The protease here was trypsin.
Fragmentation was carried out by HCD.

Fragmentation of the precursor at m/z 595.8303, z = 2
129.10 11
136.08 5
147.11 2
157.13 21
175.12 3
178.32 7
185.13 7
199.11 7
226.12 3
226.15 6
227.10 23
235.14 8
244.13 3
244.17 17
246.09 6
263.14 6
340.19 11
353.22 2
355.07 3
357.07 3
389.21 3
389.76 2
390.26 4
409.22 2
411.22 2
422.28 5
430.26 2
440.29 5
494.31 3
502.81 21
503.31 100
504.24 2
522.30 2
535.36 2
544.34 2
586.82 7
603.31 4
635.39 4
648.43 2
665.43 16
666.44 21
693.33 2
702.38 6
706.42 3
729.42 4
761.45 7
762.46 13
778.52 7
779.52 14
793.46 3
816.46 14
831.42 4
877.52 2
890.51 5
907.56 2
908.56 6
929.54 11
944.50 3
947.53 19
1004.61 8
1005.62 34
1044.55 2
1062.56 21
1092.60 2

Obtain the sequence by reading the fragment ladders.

Converting the precursor at m/z 595.8303 (2+) to neutral mass gives 1189.646 Da.

y fragments, read from the C-terminus, starting with one water and one proton (19.018):
y1 175.12: +156.10 = R
y3 409.22: +234.10 = a gap (could be A + Y, or F + S, or H + P, in either order)
y4 522.30: +113.08 = L/I
y5 635.39: +113.09 = L/I
y6 706.42: +71.03 = A
y7 793.46: +87.04 = S
y8 890.51: +97.05 = P
y9 947.53: +57.02 = G
y10 1062.56: +115.03 = D
MH+ minus the last y ion: 128.09 = K

So far the sequence reads KDGPSALL<234.10>R, with masses in place of the unread parts. L stands for leucine or isoleucine, which have the same mass.

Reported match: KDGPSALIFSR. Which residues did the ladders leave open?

234.10: FS, 234.100 by calculation
Whole peptide: calculated 1189.646 Da, measured 1189.646.

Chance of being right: 0.99
Labelled peaks: 175.12 [y1] | 409.22 [y3] | 522.30 [y4] | 635.39 [y5] | 706.42 [y6] | 793.46 [y7] | 890.51 [y8] | 947.53 [y9] | 1062.56 [y10] | 244.13 [b2] | 1044.55 [y10-H2O] | 226.12 [b2-H2O] | 227.10 [b2-NH3] | 586.82 [p-H2O++]
Probable co-eluting peptide: AIPELPKPVPK/2 at m/z 594.87, with 147.11 [y1] | 185.13 [b2] | 244.17 [y2] | 411.22 [b4] | 440.29 [y4] | 665.43 [y6] | 778.52 [y7] | 907.56 [y8] | 1004.61 [y9]